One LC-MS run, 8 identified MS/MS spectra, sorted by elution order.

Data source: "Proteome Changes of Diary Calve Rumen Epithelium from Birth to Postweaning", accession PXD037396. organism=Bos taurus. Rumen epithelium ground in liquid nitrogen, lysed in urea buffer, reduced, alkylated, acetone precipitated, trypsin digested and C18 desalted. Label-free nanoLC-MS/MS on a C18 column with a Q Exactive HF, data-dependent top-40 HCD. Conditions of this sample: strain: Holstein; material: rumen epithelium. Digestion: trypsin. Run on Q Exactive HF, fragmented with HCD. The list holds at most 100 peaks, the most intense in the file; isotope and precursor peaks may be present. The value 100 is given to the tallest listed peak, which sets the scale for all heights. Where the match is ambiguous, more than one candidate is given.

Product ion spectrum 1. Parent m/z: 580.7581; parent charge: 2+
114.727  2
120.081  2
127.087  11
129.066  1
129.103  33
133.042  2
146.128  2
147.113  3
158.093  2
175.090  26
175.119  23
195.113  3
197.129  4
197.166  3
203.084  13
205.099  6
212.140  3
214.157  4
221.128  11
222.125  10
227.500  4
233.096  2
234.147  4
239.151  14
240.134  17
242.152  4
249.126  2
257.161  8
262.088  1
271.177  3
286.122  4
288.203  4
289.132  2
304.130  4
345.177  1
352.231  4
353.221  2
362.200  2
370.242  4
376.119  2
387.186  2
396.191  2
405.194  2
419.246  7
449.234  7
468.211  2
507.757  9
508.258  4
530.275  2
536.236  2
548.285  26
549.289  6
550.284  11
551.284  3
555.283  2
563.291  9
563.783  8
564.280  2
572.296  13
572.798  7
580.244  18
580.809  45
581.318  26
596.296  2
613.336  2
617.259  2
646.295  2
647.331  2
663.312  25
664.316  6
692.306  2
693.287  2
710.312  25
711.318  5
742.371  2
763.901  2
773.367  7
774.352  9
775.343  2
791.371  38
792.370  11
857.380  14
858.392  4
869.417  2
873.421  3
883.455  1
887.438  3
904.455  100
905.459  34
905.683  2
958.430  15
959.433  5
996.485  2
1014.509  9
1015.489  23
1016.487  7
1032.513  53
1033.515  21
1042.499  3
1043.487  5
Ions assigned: 129.103 (y1-H2O); 175.090 (a2); 710.312 (y6); 958.430 (y8); 857.380 (y7); 203.084 (b2); 550.284 (y5); 449.234 (y4); 959.433 (y8 M+1); 711.318 (y6 M+1); 234.147 (y2); 286.122 (b3-H2O); 304.130 (b3); 551.284 (y5 M+1); 147.113 (y1); 693.287 (y6-NH3); 362.200 (y3); 120.081 (F immonium); 692.306 (y6-H2O); 133.042 (C(cam) immonium); 536.236 (y9-H2O 2+); 345.177 (y3-NH3)
ID: AMTFC(+57.02)TSQSK
Chance of being right: 99%
Calculated monoisotopic mass: 1159.5002 Da
Organism: Bos taurus
Neutral mass: 1159.502 Da
Residues whose order the peaks leave open: A1-M2

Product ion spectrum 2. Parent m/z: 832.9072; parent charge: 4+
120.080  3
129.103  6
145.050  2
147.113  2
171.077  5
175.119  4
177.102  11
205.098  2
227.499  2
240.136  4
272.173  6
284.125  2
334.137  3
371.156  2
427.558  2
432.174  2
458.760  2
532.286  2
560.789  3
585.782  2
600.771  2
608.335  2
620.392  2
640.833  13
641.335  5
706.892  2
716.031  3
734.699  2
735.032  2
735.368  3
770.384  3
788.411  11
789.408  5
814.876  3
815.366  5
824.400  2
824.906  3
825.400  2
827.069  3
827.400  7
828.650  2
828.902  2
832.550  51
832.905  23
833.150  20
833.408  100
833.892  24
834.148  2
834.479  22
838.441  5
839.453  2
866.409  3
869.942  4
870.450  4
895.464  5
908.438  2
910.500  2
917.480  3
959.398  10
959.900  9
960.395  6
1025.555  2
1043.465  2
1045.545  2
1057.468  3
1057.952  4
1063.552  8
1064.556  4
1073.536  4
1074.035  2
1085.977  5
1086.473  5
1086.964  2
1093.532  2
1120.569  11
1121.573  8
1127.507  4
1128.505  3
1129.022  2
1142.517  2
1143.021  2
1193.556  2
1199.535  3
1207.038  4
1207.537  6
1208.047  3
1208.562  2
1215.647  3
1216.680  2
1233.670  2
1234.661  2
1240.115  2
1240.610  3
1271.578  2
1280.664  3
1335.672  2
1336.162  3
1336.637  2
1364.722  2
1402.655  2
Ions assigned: 788.411 (y7); 959.398 (b16 2+); 959.900 (b16 2+ M+1); 1207.537 (b21 2+ M+1); 129.103 (y1-H2O); 960.395 (b16 2+ M+2); 789.408 (y7 M+1); 1085.977 (b19 2+); 1086.473 (b19 2+ M+1); 1207.038 (b21 2+); 1127.507 (b10); 1128.505 (b10 M+1); 1215.647 (y11); 1208.047 (b21 2+ M+2); 735.368 (y19 3+ M+2); 1057.468 (b18 2+); 814.876 (b14 2+); 828.902 (prec-NH3 4+ M+1); 1143.021 (b20 2+ M+1); 1142.517 (b20 2+); 1045.545 (y9); 608.335 (y11 2+); 908.438 (y16 2+); 735.032 (y19 3+ M+1); 734.699 (y19 3+); 432.174 (internal EQSS); 147.113 (y1); 828.650 (prec-NH3 4+); 458.760 (y8 2+)
ID: REPVEQTGDDERTDC(+57.02)EPVGLEKPIEQSSK
Chance of being right: 90%
Calculated monoisotopic mass: 3327.5525 Da
Neutral mass: 3327.600 Da
Residues whose order the peaks leave open: R1-D10, E11-T13, C15-E16, P17-V18, P23-S28

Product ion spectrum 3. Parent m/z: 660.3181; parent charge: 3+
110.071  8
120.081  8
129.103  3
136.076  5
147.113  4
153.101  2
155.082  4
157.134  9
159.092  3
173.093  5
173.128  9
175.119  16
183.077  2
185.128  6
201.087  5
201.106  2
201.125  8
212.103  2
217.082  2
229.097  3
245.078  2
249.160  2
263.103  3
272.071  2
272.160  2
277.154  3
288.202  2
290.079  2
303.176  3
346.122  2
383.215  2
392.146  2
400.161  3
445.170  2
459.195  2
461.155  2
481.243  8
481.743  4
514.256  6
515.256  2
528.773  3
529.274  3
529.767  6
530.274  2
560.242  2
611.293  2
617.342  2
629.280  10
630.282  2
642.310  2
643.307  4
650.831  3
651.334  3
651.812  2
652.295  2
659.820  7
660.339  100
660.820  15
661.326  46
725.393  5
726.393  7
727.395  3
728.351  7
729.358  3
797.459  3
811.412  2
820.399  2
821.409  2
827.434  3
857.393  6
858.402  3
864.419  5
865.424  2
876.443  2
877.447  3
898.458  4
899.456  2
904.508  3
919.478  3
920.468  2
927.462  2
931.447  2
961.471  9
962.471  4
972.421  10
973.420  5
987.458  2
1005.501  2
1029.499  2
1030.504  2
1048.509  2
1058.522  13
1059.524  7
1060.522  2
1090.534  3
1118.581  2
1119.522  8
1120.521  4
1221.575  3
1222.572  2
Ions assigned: 175.119 (y1); 1058.522 (y9); 961.471 (y8); 157.134 (a2); 481.243 (y8 2+); 1059.524 (y9 M+1); 529.767 (y9 2+); 185.128 (b2); 136.076 (Y immonium); 962.471 (y8 M+1); 481.743 (y8 2+ M+1); 1221.575 (y10); 1222.572 (y10 M+1); 346.122 (internal SEE); 611.293 (y10 2+); 461.155 (internal DSEE); 617.342 (y5); 1060.522 (y9 M+2)
ID: ALLDSEEYPNTEAQKDR
Chance of being right: 90%
Calculated monoisotopic mass: 1977.9280 Da
Organism: Bos taurus
Neutral mass: 1977.932 Da
Residues whose order the peaks leave open: A1-L2, L3-E7, N10-E12, A13-D16
Likely co-fragmented peptide: EAFDEVDMAHR, 2+, precursor 660.29. Ions: 201.087 (b2); 383.215 (y3); 514.256 (y4); 629.280 (y5); 728.351 (y6); 857.393 (y7); 972.421 (y8)

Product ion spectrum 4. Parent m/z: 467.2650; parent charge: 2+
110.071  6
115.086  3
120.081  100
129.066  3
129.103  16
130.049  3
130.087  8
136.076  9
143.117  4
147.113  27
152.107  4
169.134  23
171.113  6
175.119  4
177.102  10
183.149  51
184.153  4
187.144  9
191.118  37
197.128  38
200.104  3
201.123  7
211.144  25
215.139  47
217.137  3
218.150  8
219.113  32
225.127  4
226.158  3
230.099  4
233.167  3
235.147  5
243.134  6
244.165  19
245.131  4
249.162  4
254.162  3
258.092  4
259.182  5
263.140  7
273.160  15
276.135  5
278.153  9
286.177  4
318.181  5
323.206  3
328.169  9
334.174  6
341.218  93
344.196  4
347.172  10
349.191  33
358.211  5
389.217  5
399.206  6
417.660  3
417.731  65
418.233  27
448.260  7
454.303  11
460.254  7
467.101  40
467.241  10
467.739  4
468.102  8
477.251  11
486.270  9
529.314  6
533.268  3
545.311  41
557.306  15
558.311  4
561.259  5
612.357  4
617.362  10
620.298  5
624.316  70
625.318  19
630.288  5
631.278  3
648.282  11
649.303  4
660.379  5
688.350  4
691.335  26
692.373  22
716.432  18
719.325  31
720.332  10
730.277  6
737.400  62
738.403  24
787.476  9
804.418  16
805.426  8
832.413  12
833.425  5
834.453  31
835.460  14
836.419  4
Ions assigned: 120.081 (F immonium); 624.316 (y5); 417.731 (y7 2+); 737.400 (y6); 197.128 (b2); 349.191 (y3); 834.453 (y7); 147.113 (y1); 418.233 (y7 2+ M+1); 738.403 (y6 M+1); 169.134 (a2); 625.318 (y5 M+1); 129.103 (y1-H2O); 557.306 (internal PLFQA); 835.460 (y7 M+1); 477.251 (y4); 347.172 (internal FQA); 278.153 (y2); 486.270 (internal PLFQ); 130.087 (y1-NH3); 460.254 (internal LFQA); 358.211 (internal PLF); 389.217 (internal LFQ); 558.311 (internal PLFQA M+1); 688.350 (internal PLFQAM)
ID: VPLFQAMK
Chance of being right: 99%
Calculated monoisotopic mass: 932.5154 Da
Organism: Bos taurus
Neutral mass: 932.515 Da
Residues whose order the peaks leave open: none
Likely co-fragmented peptide: FAVYLPPK, 2+, precursor 467.77. Ions: 219.113 (b2); 244.165 (y2); 318.181 (b3); 341.218 (y3); 454.303 (y4); 617.362 (y5); 716.432 (y6); 787.476 (y7)

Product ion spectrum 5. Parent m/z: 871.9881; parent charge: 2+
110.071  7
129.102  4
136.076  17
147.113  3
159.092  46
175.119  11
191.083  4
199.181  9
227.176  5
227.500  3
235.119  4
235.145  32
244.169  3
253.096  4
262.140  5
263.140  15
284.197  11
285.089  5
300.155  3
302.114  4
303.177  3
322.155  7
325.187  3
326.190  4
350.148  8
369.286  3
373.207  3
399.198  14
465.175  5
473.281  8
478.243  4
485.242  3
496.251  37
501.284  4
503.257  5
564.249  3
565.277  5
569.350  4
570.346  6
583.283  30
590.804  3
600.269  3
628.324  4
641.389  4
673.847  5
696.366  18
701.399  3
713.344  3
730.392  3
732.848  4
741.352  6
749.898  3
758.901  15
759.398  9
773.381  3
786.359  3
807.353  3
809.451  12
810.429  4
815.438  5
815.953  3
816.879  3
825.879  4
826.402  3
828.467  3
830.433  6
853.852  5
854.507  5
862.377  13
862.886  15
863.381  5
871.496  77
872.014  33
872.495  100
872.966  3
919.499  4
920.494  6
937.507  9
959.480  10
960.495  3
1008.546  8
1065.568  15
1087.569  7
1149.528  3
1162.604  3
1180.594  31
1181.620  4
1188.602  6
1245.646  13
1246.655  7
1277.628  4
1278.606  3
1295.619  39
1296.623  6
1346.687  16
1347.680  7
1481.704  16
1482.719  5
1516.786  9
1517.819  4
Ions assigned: 1346.687 (y12); 758.901 (y14 2+); 1245.646 (y11); 284.197 (b3); 175.119 (y1); 959.480 (y8); 759.398 (y14 2+ M+1); 1516.786 (y14); 199.181 (a2); 473.281 (y4); 1347.680 (y12 M+1); 1087.569 (y9); 1246.655 (y11 M+1); 1188.602 (y10); 830.433 (y7); 227.176 (b2); 815.438 (y15 2+); 673.847 (y12 2+); 749.898 (y14-H2O 2+); 701.399 (y6); 730.392 (y13 2+); 373.207 (internal LTGT)
ID: LIGLTGTKEEIDQVAR
Chance of being right: 99%
Calculated monoisotopic mass: 1741.9574 Da
Organism: Bos taurus
Neutral mass: 1741.962 Da
Residues whose order the peaks leave open: I11-D12, Q13-A15

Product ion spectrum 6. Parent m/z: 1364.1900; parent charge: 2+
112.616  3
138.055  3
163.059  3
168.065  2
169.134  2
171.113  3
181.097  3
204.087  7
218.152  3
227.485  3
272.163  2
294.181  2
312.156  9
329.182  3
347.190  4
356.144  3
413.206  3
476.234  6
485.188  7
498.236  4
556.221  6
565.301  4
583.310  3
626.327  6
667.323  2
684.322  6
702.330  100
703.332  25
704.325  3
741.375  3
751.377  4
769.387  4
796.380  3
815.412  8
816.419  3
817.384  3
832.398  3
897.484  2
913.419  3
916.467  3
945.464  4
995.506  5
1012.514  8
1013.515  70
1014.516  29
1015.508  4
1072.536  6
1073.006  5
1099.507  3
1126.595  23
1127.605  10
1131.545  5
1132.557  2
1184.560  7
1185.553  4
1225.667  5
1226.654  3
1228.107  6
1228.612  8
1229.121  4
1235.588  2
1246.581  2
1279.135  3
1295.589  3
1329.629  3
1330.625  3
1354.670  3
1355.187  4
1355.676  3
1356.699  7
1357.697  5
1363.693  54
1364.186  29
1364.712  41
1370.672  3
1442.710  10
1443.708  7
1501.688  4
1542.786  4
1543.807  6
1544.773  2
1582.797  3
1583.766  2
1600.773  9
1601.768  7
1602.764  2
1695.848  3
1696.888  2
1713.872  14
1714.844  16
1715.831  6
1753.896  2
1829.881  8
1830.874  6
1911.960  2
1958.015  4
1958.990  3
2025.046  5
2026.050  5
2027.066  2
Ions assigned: 702.330 (y6); 1013.515 (b19 2+); 1364.186 (prec 2+); 703.332 (y6 M+1); 312.156 (internal PVD); 485.188 (internal PEEE); 684.322 (y6-H2O); 476.234 (y4); 556.221 (internal PEEEA); 626.327 (internal PVDWK); 751.377 (b7-H2O); 769.387 (b7); 565.301 (b6-H2O); 498.236 (internal PVDW); 347.190 (y3); 356.144 (internal PEE); 1958.990 (y18); 583.310 (b6); 171.113 (b2); 329.182 (y3-H2O); 218.152 (y2); 413.206 (internal TPVD); 1246.581 (b23-H2O 2+); 272.163 (b3); 897.484 (b8); 1544.773 (y14)
ID: VATPVDWKNGDSVM(+15.99)VLPTVPEEEAK
Chance of being right: 99%
Calculated monoisotopic mass: 2726.3473 Da
Organism: Bos taurus
Neutral mass: 2726.365 Da
Residues whose order the peaks leave open: V1-A2, P4-D6, N9-D11, S12-V19, P20-E21, A24-K25

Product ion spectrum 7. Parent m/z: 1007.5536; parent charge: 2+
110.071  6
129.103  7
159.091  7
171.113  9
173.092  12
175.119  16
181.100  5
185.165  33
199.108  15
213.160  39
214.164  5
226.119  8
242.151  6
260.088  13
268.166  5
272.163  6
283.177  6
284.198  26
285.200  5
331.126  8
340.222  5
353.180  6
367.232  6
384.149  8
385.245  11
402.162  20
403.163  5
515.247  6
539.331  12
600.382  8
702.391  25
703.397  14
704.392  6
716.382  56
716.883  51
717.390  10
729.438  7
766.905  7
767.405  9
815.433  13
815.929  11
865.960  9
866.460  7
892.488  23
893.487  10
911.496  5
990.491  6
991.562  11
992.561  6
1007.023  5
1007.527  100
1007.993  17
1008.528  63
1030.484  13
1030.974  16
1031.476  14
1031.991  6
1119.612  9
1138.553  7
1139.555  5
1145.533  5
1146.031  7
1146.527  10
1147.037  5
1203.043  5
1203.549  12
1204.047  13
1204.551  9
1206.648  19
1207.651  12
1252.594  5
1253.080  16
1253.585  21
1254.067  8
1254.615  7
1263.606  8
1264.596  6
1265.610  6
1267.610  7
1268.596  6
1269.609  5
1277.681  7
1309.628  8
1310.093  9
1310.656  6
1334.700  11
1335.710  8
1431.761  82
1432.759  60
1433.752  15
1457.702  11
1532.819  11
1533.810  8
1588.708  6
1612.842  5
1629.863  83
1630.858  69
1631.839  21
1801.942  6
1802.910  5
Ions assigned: 1629.863 (y15); 1431.761 (y13); 1630.858 (y15 M+1); 1432.759 (y13 M+1); 716.382 (y13 2+); 716.883 (y13 2+ M+1); 213.160 (b2); 185.165 (a2); 284.198 (b3); 892.488 (y7); 1206.648 (y10); 175.119 (y1); 1433.752 (y13 M+2); 199.108 (internal TP); 815.433 (y15 2+); 1207.651 (y10 M+1); 173.092 (internal AT); 1532.819 (y14); 385.245 (b4); 991.562 (y8); 1334.700 (y12); 815.929 (y15 2+ M+1); 893.487 (y7 M+1); 717.390 (y13 2+ M+2); 171.113 (internal VA); 865.960 (y16 2+); 1119.612 (y9); 767.405 (y14 2+ M+1); 600.382 (y5); 1335.710 (y12 M+1); 226.119 (internal PGA); 1533.810 (y14 M+1); 866.460 (y16 2+ M+1); 1277.681 (y11); 766.905 (y14 2+); 992.561 (y8 M+1); 1801.942 (y17); 242.151 (internal LQ); 353.180 (internal PTPG); 367.232 (b4-H2O); 1612.842 (y15-NH3); 214.164 (b2 M+1); 285.200 (b3 M+1)
ID: LVATPTPGASQVYEALLQR
Chance of being right: 99%
Calculated monoisotopic mass: 2013.0895 Da
Organism: Bos taurus
Neutral mass: 2013.093 Da
Residues whose order the peaks leave open: L1-V2, Y13-E14, A15-Q18

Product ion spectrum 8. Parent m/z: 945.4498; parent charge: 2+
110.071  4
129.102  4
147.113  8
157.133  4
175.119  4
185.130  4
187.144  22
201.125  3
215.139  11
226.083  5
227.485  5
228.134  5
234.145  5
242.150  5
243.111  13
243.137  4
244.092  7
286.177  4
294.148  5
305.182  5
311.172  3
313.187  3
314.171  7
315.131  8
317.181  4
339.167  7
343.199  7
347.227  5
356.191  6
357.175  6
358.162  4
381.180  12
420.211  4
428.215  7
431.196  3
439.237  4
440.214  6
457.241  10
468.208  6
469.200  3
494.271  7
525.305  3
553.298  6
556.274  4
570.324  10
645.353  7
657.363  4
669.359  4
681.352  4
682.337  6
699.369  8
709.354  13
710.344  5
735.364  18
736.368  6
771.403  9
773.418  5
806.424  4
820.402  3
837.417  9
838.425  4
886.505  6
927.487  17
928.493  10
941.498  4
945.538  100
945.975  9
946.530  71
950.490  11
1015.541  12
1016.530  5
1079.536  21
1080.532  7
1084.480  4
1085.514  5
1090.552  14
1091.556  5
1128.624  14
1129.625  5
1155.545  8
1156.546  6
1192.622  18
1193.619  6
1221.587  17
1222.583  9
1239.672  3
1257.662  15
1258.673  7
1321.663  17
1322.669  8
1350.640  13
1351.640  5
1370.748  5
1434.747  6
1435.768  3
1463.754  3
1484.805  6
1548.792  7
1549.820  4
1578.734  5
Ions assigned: 735.364 (y7); 1155.545 (b10); 147.113 (y1); 314.171 (b3); 736.368 (y7 M+1); 1156.546 (b10 M+1); 305.182 (y3); 234.145 (y2); 286.177 (a3); 420.211 (y4); 110.071 (H immonium); 806.424 (b7); 669.359 (b6); 129.102 (y1-H2O); 556.274 (b5)
ID: (+42.01)-SAIQNLHSFDPFADASK
Chance of being right: 90%
Calculated monoisotopic mass: 1888.8955 Da
Organism: Bos taurus
Neutral mass: 1888.885 Da
Residues whose order the peaks leave open: S1-I3, Q4-N5, S8-D10, P11-A13